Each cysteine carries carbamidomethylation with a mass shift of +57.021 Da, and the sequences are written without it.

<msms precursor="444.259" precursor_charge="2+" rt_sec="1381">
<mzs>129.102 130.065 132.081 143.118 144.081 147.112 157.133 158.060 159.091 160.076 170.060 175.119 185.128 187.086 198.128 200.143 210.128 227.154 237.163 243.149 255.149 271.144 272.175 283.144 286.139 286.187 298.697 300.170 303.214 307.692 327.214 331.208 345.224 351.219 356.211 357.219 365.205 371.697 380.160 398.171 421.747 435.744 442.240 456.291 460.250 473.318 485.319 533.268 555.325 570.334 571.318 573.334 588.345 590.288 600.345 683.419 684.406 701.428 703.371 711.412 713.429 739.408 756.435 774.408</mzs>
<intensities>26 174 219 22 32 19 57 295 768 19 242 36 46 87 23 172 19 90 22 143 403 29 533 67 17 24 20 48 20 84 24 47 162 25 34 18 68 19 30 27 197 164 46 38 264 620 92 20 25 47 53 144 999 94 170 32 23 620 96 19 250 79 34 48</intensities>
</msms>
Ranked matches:
1) WLDGIRK	very strong
Theoretical neutral mass: 886.5025 Da
Intensity explained: 50%
Bonds covered: 5 of 6
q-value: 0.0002
Precursor neutral mass: 886.503 Da
Order taken from the database: G4-I5
Explained peaks:
mz,ion
129.102,y1-H2O
147.112,y1
159.091,imm. W
237.163,y4++
272.175,a2
286.139,internal-LDG
286.187,y2-NH3
300.170,b2
303.214,y2
327.214,internal-GIR
351.219,y6++
435.744,prec-NH3++
442.240,internal-DGIR
456.291,y4-NH3
473.318,y4
570.334,y5-H2O
571.318,y5-NH3
588.345,y5
683.419,y6-H2O
684.406,y6-NH3
701.428,y6

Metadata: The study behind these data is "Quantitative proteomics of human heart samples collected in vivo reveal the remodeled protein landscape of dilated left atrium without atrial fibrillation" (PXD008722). The sample derives from Homo sapiens. The sample: material: right atrium biopsy; clinical group: mitral valve regurgitation; fraction: 3. The proteins were cleaved with trypsin. How were the spectra acquired? On Q Exactive, using HCD.